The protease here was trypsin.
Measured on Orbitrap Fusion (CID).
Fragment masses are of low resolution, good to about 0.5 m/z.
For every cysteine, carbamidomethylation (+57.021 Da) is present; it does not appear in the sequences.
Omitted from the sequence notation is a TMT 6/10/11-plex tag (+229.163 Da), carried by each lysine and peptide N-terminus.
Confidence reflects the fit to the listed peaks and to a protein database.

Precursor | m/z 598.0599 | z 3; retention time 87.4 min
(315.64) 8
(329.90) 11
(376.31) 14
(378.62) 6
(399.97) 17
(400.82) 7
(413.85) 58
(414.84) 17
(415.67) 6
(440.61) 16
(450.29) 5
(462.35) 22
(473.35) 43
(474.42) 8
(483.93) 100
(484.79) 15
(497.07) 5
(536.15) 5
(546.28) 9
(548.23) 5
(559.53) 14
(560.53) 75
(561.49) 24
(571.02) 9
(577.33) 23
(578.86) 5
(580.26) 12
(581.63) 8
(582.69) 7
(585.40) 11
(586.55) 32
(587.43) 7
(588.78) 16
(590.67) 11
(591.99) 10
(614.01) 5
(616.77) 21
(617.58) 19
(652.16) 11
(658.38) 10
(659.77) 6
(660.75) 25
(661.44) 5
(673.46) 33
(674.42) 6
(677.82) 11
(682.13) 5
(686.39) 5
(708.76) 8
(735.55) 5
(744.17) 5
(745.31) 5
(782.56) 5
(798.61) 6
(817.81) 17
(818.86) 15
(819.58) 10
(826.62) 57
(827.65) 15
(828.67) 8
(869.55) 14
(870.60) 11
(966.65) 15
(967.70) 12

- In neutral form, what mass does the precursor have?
  Result 1791.158 Da; calc: (m/z − 1.00728) × 3.

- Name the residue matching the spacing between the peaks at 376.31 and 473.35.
  The gap comes to 97.04. The residue that fits is proline (P), residue mass 97.05.

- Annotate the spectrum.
  376.31 y1 +K | 473.35 y2 +P | 673.46 y4 +LS | 869.55 y6 +PV | 966.65 y7 +P | 483.93 y7²⁺ | 329.90 b2²⁺ +KA | 826.62 b4 +PA | 413.85 b4²⁺ | 462.35 b5²⁺ +P | 660.75 b9²⁺ | 798.61 a4 | 560.53 b7²⁺ or y3 | 474.42 y2 isotope | 674.42 y4 isotope | 827.65 b4 isotope

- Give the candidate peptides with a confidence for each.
  * KAPAPPVLSPK 99%

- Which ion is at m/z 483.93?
  The identity of the m/z 483.93 peak is y7²⁺: the last 7 residues (PPVLSPK), charge 2+.

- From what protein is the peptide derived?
  EH domain-binding protein 1 (EHBP1, Q8NDI1), residues 400 to 410.

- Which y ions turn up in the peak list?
  y1, y2, y4, y6 and y7.